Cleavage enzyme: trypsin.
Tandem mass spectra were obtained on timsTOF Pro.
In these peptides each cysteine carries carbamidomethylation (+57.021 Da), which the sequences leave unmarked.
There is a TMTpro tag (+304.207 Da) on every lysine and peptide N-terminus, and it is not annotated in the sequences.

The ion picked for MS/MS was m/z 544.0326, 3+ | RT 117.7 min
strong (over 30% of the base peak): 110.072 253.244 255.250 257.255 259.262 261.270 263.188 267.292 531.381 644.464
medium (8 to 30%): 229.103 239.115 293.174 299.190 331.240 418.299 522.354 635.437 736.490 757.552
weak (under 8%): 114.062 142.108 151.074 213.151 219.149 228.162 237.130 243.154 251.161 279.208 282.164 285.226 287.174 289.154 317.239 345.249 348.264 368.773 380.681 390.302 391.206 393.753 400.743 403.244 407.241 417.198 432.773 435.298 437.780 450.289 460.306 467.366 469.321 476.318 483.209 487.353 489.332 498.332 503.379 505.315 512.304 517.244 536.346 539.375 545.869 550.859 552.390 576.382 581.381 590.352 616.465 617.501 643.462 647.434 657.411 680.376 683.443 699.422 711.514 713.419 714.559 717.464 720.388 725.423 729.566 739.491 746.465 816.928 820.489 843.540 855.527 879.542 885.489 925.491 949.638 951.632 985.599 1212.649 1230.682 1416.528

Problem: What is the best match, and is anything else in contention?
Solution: IILIHTLAK (prob. 99%)

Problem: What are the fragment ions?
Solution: 110.072: imm. H; 390.302: a1; 418.299: b1; 489.332: b6-H2O++; 498.332: b6++; 503.379: a2; 522.354: y2; 531.381: b2; 545.869: b7-H2O++; 581.381: b8-H2O++; 616.465: a3; 635.437: y3; 644.464: b3; 736.490: y4; 757.552: b4; 855.527: y5-H2O

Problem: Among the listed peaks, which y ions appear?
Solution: y2, y3 and y4.

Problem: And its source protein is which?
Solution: Endoplasmic reticulum metallopeptidase 1 (H671_3g11312, A0A061I5Q7), residues 526 to 534; it is shared, with other genes numbering 1.

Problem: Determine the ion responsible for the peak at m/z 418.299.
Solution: The peak at m/z 418.299 belongs to b1, i.e. the first residue (I), charge 1+.

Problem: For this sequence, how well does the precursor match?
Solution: Using the theoretical m/z of 544.0352, one obtains an error of -4.8 ppm.